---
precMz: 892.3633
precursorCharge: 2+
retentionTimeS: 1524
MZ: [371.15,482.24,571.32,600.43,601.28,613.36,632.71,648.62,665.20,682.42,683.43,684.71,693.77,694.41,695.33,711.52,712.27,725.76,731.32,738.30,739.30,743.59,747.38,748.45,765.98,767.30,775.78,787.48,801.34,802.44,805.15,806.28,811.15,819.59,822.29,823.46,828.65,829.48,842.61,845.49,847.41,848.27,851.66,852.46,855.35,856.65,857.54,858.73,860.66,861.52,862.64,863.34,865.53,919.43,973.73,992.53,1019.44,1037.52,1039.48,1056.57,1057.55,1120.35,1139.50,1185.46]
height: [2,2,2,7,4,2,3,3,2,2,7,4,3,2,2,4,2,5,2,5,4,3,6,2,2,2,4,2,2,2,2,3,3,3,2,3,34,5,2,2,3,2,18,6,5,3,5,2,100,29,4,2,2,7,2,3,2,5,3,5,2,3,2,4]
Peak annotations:
y5	600.43
y6	747.38
y8	919.43
y9	1056.57
b7	865.53
b9	1037.52
y7-NH3	845.49
y9-NH3	1039.48
b7-H2O	847.41
b9-H2O	1019.44
y6 isotope	748.45
b7-H2O isotope	848.27
y9 isotope	1057.55
Match: FSVSC[+57.0215]M[+15.9949]HGDM[+15.9949]PQAER [0.90]
Modified residues: carbamidomethylation on C5, oxidation on M6 and oxidation on M10; Chemical formula: C71H110N22O26S3; Monoisotopic mass: 1782.7124 Da; Error: -0.2 ppm; Source protein: Probable eukaryotic initiation factor 4A (TCDM_08391, V5ASE8); Measured neutral mass: 1782.712 Da

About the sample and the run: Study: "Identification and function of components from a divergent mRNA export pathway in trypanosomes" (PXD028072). The sample originates from Trypanosoma cruzi Dm28c. Sample details: strain: Dm28c; treatment: pull-down bait TceIF4AIII. Digestion enzyme: trypsin. Instrument of acquisition: LTQ Orbitrap XL ETD. Fragment masses are of low resolution, good to about 0.5 m/z.